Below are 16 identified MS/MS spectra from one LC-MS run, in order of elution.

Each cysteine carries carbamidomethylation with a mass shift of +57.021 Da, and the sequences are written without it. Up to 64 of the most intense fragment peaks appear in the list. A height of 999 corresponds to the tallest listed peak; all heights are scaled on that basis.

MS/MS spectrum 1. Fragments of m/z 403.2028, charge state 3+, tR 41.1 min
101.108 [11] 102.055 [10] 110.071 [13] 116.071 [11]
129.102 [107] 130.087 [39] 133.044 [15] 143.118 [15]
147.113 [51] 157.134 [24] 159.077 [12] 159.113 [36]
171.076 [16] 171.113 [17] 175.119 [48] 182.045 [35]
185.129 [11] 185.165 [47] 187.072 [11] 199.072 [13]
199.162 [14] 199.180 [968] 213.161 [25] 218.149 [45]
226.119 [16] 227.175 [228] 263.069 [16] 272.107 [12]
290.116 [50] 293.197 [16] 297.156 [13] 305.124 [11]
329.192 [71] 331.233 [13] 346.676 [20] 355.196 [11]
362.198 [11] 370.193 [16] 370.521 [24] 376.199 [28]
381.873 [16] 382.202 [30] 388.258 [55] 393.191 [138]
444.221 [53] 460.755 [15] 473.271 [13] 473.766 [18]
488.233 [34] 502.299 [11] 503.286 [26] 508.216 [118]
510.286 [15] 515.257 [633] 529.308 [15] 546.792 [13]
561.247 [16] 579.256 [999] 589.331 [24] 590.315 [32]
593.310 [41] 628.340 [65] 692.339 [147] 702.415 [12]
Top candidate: DM(ox)DKLSNGLAK, 90%
Intensity explained: 9%
Backbone bonds with an ion: 9 of 10
Order not shown by the fragments: D3-K4
Annotated peaks: immonium K (101.108), y1-18 (129.102), y1-17 (130.087), y1 (147.113), b2-64 (199.072), y2 (218.149), b2 (263.069), y3 (331.233), prec-64^3 (381.873), y4 (388.258), y9^2 (473.271), y5 (502.299), y10^2 (546.792), y6 (589.331), y7 (702.415)
Likely also present: LIADAM(ox)R [z=2] - y1 (175.119), b2 (227.175), y3 (393.191), y4 (508.216), y5 (579.256), y6 (692.339)

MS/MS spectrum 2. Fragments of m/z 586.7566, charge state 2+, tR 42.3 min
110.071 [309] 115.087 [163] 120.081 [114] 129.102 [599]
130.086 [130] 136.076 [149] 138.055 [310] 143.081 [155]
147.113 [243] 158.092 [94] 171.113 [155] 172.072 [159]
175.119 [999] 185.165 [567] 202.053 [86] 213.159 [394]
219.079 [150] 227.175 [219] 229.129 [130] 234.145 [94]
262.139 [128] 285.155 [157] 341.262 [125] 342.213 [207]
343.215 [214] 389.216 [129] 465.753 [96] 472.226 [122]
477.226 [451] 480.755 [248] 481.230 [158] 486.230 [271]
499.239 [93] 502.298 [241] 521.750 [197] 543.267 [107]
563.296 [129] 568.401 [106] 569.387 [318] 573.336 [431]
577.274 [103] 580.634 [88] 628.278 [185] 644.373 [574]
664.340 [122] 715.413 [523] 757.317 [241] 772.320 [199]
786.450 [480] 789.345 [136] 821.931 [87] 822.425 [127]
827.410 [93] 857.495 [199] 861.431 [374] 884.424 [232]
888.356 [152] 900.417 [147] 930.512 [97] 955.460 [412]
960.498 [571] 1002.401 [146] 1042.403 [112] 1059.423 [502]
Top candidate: IGNMECAYSK, 99%
Intensity explained: 19%
Backbone bonds with an ion: 7 of 9
Order not shown by the fragments: C6-Y8
Annotated peaks: y1-18 (129.102), y1-17 (130.086), immonium Y (136.076), y1 (147.113), b2 (171.113), y2 (234.145), b3 (285.155), y5 (628.278), y6 (757.317), y7 (888.356), y8 (1002.401), y9-17 (1042.403), y9 (1059.423)
Likely also present: NGAEREDKAAAAALVDR [z=3] - b2 (172.072), y1 (175.119), y3 (389.216), y4 (502.298), y5 (573.336), y6 (644.373), y7 (715.413), b7 (772.320), y8 (786.450), b8 (900.417)

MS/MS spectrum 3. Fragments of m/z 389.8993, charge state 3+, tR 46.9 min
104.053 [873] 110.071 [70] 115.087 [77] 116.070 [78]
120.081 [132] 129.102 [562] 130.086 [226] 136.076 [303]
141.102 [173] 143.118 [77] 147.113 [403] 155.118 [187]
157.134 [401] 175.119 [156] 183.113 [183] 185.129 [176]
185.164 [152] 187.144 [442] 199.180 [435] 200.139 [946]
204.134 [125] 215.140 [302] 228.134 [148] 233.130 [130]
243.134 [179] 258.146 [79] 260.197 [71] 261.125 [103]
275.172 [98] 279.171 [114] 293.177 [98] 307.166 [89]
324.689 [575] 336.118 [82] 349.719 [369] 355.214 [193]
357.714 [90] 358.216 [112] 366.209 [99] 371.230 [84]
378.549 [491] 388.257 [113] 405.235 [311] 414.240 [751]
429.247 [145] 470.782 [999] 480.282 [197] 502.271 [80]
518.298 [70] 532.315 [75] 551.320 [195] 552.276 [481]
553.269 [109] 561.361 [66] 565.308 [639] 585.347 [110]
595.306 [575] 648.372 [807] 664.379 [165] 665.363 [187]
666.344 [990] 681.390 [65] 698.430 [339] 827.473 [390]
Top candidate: NIIEIRPQGK, 99%
Intensity explained: 34%
Backbone bonds with an ion: 7 of 9
Order not shown by the fragments: N1-I2, P7-Q8
Annotated peaks: y1-18 (129.102), y1-17 (130.086), y1 (147.113), a2 (200.139), y2 (204.134), b2 (228.134), y5^2 (293.177), y6^2 (349.719), y7-18^2 (405.235), y7^2 (414.240), y4 (429.247), y8^2 (470.782), y5 (585.347), y6 (698.430), y7 (827.473)

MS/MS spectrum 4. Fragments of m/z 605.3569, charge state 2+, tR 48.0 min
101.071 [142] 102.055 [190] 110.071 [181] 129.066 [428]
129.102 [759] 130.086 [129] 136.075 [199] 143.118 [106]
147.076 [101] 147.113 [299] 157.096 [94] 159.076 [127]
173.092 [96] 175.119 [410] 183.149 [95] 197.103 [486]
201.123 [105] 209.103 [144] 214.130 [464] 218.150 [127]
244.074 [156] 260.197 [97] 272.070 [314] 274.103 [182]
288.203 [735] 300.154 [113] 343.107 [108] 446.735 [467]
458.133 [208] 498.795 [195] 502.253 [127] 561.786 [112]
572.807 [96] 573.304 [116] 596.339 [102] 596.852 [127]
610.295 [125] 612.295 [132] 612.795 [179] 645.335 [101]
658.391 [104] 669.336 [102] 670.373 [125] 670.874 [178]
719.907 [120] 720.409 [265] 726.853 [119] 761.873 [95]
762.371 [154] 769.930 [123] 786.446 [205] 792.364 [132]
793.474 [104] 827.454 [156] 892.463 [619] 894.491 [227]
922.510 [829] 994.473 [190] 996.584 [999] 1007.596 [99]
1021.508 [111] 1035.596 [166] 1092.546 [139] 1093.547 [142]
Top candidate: GRPIQAGIELR, 99%
Intensity explained: 37%
Backbone bonds with an ion: 6 of 10
Order not shown by the fragments: G1-R2, P3-I4, A6-I8
Annotated peaks: immonium Q (101.071), immonium E (102.055), y1 (175.119), b2-17 (197.103), b2 (214.130), y2 (288.203), int GIE (300.154), y9^2 (498.795), y6 (658.391), y7 (786.446), b8 (793.474), b9 (922.510), y9 (996.584), a10 (1007.596), b10 (1035.596)
Likely also present: ECADLMAEPGKNTYGR [z=3] - y5 (610.295), y8 (892.463), y9 (1021.508), y10 (1092.546)

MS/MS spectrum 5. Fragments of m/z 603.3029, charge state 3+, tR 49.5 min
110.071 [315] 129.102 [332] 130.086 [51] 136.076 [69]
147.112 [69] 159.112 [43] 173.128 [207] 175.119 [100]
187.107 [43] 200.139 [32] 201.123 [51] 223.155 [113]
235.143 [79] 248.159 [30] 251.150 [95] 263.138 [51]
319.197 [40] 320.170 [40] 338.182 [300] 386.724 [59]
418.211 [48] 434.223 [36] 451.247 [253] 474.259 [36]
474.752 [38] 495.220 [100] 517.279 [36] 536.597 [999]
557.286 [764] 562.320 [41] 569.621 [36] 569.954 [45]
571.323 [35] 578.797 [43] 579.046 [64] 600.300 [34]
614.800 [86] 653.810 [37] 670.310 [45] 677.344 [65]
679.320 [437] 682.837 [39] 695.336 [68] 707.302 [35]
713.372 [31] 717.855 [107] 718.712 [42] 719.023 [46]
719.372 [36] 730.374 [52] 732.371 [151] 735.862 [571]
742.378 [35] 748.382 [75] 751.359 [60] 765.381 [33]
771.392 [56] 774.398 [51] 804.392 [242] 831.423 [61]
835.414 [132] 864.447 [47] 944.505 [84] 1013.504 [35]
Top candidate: TVHIEDPDEAAREAVR, 99%
Intensity explained: 66%
Backbone bonds with an ion: 9 of 15
Order not shown by the fragments: P7-D8, A10-V15
Annotated peaks: immonium H (110.071), a2 (173.128), y1 (175.119), b2 (201.123), int HI-28 (223.155), int HI (251.150), b3-18 (320.170), b3 (338.182), y7^2 (386.724), y8^2 (451.247), int HIED (495.220), y14^3 (536.597), y10^2 (557.286), y15^3 (569.621), y15^3+i (569.954), y11^2 (614.800), y12-18^2 (670.310), y12^2 (679.320), b6 (695.336), y13^2 (735.862), y14^2 (804.392)
Likely also present: YVLTANAPETK [z=2] - y1 (147.112), y2 (248.159), b2 (263.138), y4 (474.259), y7 (730.374), y8 (831.423), y9 (944.505)

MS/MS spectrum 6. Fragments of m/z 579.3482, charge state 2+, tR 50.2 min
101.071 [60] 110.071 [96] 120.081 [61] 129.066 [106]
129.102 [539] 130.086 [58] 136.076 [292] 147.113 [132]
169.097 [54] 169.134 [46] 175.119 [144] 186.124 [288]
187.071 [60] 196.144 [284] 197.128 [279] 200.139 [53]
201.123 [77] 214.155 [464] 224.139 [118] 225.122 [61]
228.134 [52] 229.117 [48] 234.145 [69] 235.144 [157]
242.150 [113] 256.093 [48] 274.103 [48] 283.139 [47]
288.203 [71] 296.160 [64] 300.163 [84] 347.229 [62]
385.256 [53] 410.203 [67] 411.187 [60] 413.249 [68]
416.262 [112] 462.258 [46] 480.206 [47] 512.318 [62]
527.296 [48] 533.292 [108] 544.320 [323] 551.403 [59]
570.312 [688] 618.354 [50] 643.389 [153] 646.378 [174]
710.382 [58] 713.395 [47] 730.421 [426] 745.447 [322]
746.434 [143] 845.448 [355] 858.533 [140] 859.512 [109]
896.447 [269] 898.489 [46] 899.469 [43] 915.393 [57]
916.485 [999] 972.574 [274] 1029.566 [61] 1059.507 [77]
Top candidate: GKNIVIADLSK, 99%
Intensity explained: 27%
Backbone bonds with an ion: 9 of 10
Order not shown by the fragments: G1-K2
Annotated peaks: y1-18 (129.102), y1-17 (130.086), y1 (147.113), b2-17 (169.097), b2 (186.124), y2 (234.145), b3-17 (283.139), b3 (300.163), y3 (347.229), a4 (385.256), b4 (413.249), y4 (462.258), b5 (512.318), y5 (533.292), y6 (646.378), y7 (745.447), y8 (858.533), y9 (972.574)
Likely also present: QIADSVQQLR [z=2] - y1 (175.119), b2 (242.150), y2 (288.203), y3 (416.262), y4 (544.320), y5 (643.389), y6 (730.421), y7 (845.448), y8 (916.485), y9 (1029.566)

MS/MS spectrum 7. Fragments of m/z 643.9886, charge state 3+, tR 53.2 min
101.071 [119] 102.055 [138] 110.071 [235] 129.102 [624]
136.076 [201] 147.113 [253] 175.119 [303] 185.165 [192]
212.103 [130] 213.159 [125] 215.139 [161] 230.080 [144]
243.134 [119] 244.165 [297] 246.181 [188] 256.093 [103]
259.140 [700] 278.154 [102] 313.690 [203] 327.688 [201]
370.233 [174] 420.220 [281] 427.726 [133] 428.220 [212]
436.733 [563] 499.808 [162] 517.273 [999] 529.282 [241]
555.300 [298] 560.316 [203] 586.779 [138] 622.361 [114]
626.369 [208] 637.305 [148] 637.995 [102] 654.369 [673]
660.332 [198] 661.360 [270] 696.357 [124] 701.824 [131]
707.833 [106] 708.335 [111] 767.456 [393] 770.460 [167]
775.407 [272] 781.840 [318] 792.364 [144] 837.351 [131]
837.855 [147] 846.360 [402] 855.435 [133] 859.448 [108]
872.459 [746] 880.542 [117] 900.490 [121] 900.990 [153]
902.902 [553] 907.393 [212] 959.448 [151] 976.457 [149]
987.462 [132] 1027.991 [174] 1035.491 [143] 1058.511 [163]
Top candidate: EIKDDIGTDAPNTGNLTR, 90%
Intensity explained: 28%
Backbone bonds with an ion: 7 of 17
Order not shown by the fragments: E1-I2, K3-D9, G14-T17
Annotated peaks: a1 (102.055), y1 (175.119), a2 (215.139), b2 (243.134), y2-17 (259.140), y8-18^2 (427.726), y8-17^2 (428.220), y8^2 (436.733), y5 (560.316), y6 (661.360), b6-18 (696.357), y7 (775.407), y8-17 (855.435), y8 (872.459), b9 (987.462)
Likely also present: GNRVQVILECTEHKDSGMPGTSR [z=4] - y4 (420.220), y5 (517.273), b5 (555.300), b6 (654.369), b7 (767.456), y8 (792.364), b8 (880.542), y9 (907.393), y10 (1035.491)

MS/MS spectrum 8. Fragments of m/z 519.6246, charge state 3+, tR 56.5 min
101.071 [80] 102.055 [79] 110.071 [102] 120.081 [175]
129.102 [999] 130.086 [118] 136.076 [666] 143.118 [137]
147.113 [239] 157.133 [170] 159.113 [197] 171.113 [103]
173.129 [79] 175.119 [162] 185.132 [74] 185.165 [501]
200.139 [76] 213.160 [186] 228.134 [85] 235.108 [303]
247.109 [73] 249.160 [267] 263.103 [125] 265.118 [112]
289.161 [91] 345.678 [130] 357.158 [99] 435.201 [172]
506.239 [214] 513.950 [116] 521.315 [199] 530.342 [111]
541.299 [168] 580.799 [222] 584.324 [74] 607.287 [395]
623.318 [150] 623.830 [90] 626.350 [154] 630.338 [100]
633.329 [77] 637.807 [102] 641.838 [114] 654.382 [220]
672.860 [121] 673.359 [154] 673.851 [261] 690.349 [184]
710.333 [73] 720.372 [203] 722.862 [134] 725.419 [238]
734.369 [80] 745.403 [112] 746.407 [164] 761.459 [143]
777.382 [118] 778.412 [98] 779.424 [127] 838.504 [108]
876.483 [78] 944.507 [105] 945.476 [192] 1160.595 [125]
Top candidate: LVVATKGDLLDQER, 90%
Intensity explained: 13%
Backbone bonds with an ion: 2 of 13
Order not shown by the fragments: L1-V2, V3-E13
Annotated peaks: immonium Q (101.071), immonium E (102.055), y1 (175.119), a2 (185.165), b2 (213.160), prec-17^3 (513.950), y12^2 (672.860), y12^2+i (673.359)
Likely also present: ALPKDTVILTAGCAK [z=3] - y1 (147.113), y4 (435.201), y5 (506.239), y6 (607.287), b6 (626.350), y7 (720.372), b7 (725.419), b8 (838.504)

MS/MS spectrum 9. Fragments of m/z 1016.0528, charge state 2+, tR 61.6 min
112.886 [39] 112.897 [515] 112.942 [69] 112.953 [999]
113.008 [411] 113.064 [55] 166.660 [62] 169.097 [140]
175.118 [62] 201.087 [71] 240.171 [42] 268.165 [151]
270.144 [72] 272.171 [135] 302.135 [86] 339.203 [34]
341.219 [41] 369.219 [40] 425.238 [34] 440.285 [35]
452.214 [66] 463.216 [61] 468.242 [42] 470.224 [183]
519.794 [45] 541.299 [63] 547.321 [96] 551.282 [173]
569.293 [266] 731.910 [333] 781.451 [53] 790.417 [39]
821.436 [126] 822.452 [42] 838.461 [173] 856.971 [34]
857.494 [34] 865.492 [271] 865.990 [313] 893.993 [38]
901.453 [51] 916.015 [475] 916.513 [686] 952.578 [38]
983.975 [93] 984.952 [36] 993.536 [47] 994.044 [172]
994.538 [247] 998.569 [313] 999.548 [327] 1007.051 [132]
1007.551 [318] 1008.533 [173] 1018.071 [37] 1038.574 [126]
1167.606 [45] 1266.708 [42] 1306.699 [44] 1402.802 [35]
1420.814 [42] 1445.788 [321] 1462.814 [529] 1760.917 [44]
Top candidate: AETPAVPVVESIPANQRPR, 99%
Intensity explained: 56%
Backbone bonds with an ion: 10 of 18
Order not shown by the fragments: A1-E2, P4-A5, P7-V8, S11-I12, P13-R17
Annotated peaks: int PA (169.097), y1 (175.118), b2 (201.087), int PAV (268.165), int TPA (270.144), y2 (272.171), b3 (302.135), int PVVE (425.238), b5-18 (452.214), b5 (470.224), y9^2 (519.794), a6 (541.299), b6-18 (551.282), b6 (569.293), y13^2 (731.910), y14^2 (781.451), y7-17 (821.436), y7 (838.461), y16-17^2 (856.971), y16^2 (865.492), y16^2+i (865.990), y17^2 (916.015), y17^2+i (916.513), b10 (993.536), prec-18^2 (1007.051), prec-17^2 (1007.551), y9 (1038.574), y10 (1167.606), y11 (1266.708), y13-17 (1445.788), y13 (1462.814)

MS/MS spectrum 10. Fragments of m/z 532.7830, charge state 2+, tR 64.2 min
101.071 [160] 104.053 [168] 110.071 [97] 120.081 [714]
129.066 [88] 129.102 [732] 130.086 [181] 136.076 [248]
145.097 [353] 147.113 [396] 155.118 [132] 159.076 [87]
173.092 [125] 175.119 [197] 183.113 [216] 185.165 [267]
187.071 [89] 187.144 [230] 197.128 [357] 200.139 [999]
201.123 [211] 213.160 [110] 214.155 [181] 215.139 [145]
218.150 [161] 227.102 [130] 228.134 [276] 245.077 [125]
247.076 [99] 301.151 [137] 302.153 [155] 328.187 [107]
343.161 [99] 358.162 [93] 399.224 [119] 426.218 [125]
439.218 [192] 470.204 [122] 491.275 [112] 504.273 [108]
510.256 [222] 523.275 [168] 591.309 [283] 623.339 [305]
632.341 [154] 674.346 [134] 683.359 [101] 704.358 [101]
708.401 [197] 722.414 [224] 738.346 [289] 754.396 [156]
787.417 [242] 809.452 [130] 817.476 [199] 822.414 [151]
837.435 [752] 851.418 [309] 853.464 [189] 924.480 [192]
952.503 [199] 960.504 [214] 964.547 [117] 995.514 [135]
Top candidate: NLDVLAYEK, 99%
Intensity explained: 35%
Backbone bonds with an ion: 6 of 8
Order not shown by the fragments: N1-L2, Y7-E8
Annotated peaks: y1-18 (129.102), y1-17 (130.086), immonium Y (136.076), y1 (147.113), a2 (200.139), b2 (228.134), int LDV (328.187), b3 (343.161), int DVLA (399.224), y3 (439.218), y4 (510.256), y5 (623.339), y6 (722.414), y7 (837.435)

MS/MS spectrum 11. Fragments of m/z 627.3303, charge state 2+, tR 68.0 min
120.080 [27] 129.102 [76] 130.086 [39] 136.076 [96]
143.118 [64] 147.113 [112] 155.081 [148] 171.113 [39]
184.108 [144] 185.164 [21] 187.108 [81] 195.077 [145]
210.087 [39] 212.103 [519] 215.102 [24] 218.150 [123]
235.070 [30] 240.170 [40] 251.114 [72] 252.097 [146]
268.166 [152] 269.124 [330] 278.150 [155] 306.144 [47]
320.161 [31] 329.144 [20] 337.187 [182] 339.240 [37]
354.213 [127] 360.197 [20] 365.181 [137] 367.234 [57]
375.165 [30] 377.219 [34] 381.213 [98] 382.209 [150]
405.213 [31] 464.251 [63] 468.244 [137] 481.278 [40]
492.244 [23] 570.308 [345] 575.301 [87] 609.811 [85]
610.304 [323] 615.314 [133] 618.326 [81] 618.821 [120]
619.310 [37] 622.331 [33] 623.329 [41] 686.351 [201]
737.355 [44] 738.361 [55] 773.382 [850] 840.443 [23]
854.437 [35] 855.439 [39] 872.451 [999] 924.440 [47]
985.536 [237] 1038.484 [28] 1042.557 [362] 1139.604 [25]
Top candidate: NPGIVSAFSYAK, 99%
Intensity explained: 82%
Backbone bonds with an ion: 11 of 11
Order not shown by the fragments: none
Annotated peaks: immonium F (120.080), y1-18 (129.102), y1-17 (130.086), immonium Y (136.076), int GI-28 (143.118), y1 (147.113), int PG (155.081), int GI (171.113), a2 (184.108), int VS (187.108), b2-17 (195.077), b2 (212.103), y2 (218.150), b3-18 (251.114), b3-17 (252.097), int PGI (268.166), b3 (269.124), int SAF (306.144), a4 (354.213), b4-17 (365.181), int PGIV (367.234), y3 (381.213), b4 (382.209), int VSAF (405.213), b5-17 (464.251), y4 (468.244), b5 (481.278), y11^2 (570.308), y5 (615.314), prec-18^2 (618.326), prec-17^2 (618.821), y6 (686.351), y7 (773.382), y8-18 (854.437), b9-18 (855.439), y8 (872.451), y9 (985.536), y10 (1042.557), y11 (1139.604)
Likely also present: DVNWDYVQGR [z=2] - b2 (215.102), b3 (329.144), y3 (360.197), y5 (622.331), y6 (737.355)

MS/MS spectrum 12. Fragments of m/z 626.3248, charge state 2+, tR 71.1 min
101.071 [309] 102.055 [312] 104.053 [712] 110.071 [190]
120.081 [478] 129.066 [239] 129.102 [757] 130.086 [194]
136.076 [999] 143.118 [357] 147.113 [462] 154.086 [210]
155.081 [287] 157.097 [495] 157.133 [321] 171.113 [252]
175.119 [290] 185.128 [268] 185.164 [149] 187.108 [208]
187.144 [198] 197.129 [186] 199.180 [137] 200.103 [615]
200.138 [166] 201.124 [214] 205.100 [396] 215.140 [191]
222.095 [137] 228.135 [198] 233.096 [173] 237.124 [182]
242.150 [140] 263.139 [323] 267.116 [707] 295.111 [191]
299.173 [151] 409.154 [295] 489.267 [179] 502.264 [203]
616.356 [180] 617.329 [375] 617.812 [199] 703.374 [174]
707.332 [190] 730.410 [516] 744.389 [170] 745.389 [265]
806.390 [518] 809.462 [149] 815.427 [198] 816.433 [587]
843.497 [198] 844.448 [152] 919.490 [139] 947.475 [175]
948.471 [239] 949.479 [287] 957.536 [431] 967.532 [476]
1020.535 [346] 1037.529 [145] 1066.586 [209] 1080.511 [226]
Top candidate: MYNIIQLNDK, 99%
Intensity explained: 34%
Backbone bonds with an ion: 6 of 9
Order not shown by the fragments: M1-Y2, L7-D9
Annotated peaks: immonium Q (101.071), immonium M (104.053), y1-18 (129.102), y1-17 (130.086), immonium Y (136.076), y1 (147.113), a2 (267.116), b2 (295.111), b3 (409.154), y4 (489.267), y5 (617.329), prec-17^2 (617.812), y6 (730.410), y7 (843.497), y8 (957.536)

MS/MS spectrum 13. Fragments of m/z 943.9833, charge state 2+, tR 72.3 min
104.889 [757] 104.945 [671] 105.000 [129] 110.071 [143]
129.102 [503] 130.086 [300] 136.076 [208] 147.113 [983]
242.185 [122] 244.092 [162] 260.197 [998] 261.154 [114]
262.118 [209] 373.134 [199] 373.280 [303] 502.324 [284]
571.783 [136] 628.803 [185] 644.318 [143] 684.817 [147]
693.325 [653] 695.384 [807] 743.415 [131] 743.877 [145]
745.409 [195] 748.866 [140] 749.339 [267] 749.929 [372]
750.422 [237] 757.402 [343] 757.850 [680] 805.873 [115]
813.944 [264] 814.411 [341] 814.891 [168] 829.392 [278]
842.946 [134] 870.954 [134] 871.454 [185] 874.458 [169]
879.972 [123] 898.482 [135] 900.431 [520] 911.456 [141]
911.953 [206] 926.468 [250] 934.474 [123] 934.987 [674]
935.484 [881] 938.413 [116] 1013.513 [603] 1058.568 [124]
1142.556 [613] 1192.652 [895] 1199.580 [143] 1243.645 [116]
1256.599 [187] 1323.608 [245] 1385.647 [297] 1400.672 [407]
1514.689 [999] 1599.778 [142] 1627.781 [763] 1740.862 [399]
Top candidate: SWDRVNAALENEEIIK, 99%
Intensity explained: 61%
Backbone bonds with an ion: 10 of 15
Order not shown by the fragments: S1-V5, N6-A7
Annotated peaks: y1-18 (129.102), y1-17 (130.086), y1 (147.113), y2-18 (242.185), int EN (244.092), y2 (260.197), int ENE (373.134), y3 (373.280), y4 (502.324), b10^2 (571.783), b11^2 (628.803), b5 (644.318), b12-17^2 (684.817), b12^2 (693.325), y6 (745.409), b13-17^2 (749.339), b13^2 (757.850), b14-17^2 (805.873), b7 (829.392), y7 (874.458), b8 (900.431), prec-18^2 (934.987), prec-18^2+i (935.484), b9 (1013.513), y9 (1058.568), b10 (1142.556), y11 (1243.645), b11 (1256.599), b12 (1385.647), b13 (1514.689), a14 (1599.778), b14 (1627.781), b15 (1740.862)

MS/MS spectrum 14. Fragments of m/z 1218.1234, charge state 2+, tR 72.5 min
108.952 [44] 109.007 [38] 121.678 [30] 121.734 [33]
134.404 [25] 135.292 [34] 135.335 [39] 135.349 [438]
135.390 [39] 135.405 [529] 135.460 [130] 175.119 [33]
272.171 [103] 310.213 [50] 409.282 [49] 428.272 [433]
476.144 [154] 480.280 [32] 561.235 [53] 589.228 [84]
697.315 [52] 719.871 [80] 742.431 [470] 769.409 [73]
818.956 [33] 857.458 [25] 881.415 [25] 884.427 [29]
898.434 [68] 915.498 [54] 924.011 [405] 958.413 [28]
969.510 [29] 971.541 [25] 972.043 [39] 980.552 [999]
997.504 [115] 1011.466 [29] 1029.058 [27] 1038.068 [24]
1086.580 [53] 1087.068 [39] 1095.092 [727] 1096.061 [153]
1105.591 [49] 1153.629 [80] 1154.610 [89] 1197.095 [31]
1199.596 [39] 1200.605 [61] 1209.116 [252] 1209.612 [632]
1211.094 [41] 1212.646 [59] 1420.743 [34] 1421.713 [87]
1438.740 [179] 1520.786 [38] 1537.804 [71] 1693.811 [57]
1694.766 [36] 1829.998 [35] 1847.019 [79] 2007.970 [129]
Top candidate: MDNDIPLVVPEVNAADAKDRPR, 99%
Intensity explained: 72%
Backbone bonds with an ion: 12 of 21
Order not shown by the fragments: M1-D2, P6-V8, P10-E11, V12-A15, A17-D19
Annotated peaks: y1 (175.119), y2 (272.171), int PLV (310.213), int PLVV (409.282), y3 (428.272), b4 (476.144), a5 (561.235), b5 (589.228), y13^2 (719.871), y6 (742.431), y14^2 (769.409), y7 (857.458), b8-17 (881.415), b8 (898.434), y17-17^2 (915.498), y17^2 (924.011), a9 (969.510), y18-18^2 (971.541), y18-17^2 (972.043), y18^2 (980.552), b9 (997.504), y19-18^2 (1029.058), y19^2 (1038.068), y20-17^2 (1086.580), y20^2 (1095.092), prec-18^2 (1209.116), prec-17^2 (1209.612), y11 (1212.646), y13-17 (1421.713), y13 (1438.740), y14-17 (1520.786), y14 (1537.804), b16 (1693.811), y17-17 (1829.998), y17 (1847.019), b19 (2007.970)

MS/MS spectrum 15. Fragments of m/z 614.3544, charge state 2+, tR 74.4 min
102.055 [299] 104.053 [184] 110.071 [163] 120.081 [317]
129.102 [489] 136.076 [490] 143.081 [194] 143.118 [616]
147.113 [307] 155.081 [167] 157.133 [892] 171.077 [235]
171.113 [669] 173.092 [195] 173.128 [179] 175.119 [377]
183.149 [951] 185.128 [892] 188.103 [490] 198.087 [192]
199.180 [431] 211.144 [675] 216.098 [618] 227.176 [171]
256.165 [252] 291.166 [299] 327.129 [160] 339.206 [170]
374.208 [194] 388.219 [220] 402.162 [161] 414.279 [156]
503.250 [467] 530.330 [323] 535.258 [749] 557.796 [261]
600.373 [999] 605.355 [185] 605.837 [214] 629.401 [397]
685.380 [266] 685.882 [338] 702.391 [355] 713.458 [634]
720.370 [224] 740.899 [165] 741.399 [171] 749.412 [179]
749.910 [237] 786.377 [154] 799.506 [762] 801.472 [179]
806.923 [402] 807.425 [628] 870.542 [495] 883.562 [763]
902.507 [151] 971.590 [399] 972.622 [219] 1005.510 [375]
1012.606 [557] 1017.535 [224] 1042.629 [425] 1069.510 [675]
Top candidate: NTEGILPLVSGK, 90%
Intensity explained: 25%
Backbone bonds with an ion: 7 of 11
Order not shown by the fragments: N1-T2, P7-V9, S10-G11
Annotated peaks: immonium E (102.055), y1-18 (129.102), y1 (147.113), a2 (188.103), b2-18 (198.087), b2 (216.098), y3 (291.166), b3-18 (327.129), b4 (402.162), y6 (600.373), prec-17^2 (605.837), y7 (713.458), y9 (883.562), y10 (1012.606)
Likely also present: ALATAGLVGNIVK [z=2] - b2 (185.128), b3 (256.165), y5 (530.330), y6 (629.401), y8 (799.506), y9 (870.542), y10 (971.590), y11 (1042.629)

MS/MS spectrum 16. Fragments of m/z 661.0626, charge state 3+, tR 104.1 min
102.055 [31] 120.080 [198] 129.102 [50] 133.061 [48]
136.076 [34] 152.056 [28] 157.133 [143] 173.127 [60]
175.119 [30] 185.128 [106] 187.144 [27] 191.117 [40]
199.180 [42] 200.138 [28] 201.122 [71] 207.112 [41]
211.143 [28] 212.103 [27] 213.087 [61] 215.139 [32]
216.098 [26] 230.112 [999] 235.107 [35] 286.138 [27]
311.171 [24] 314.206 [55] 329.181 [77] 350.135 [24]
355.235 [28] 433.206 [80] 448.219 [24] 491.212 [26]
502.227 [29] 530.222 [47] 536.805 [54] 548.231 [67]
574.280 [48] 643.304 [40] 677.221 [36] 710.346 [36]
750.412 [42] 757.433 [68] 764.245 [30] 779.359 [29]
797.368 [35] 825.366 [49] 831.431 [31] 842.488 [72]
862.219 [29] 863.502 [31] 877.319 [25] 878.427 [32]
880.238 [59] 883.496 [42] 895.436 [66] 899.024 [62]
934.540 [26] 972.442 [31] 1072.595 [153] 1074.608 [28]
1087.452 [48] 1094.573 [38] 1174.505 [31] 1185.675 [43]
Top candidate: AILGITNLLPEDKTTLLR, 90%
Intensity explained: 20%
Backbone bonds with an ion: 7 of 17
Order not shown by the fragments: A1-I2, T6-L8, P10-L17
Annotated peaks: immonium E (102.055), a2 (157.133), y1 (175.119), b2 (185.128), b4 (355.235), y9^2 (536.805), y13^2 (757.433), y15^2 (842.488), y16^2 (899.024), y9 (1072.595), y10 (1185.675)

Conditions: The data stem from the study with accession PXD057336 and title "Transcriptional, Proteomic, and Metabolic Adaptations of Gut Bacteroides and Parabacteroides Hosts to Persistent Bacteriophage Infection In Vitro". Proteolysis: trypsin. Run on Orbitrap Exploris 480, fragmented with HCD.